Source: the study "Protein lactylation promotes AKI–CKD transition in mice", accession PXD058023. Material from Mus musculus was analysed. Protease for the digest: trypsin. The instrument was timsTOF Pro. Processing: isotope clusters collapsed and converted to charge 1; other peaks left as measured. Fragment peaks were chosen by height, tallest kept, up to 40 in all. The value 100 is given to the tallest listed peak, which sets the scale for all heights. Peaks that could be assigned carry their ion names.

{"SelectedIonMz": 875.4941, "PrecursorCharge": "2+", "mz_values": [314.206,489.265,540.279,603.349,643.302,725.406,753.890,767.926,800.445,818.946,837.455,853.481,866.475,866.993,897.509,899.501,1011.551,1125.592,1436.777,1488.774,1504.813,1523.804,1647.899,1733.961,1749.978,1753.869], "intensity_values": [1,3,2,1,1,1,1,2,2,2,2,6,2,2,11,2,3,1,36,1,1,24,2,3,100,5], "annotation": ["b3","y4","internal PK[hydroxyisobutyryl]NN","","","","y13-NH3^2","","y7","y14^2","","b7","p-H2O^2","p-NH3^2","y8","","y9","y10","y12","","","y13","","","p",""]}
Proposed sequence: IISPK[hydroxyisobutyryl]NNPPTIVQDK - 90%
Mods: hydroxyisobutyrylation on K5 | Calculated monoisotopic mass: 1748.9672 Da | From protein: TOM1-like protein 2 (Tom1l2, Q5SRX1) | Protein's organism: Mus musculus | Observed mass: 1748.974 Da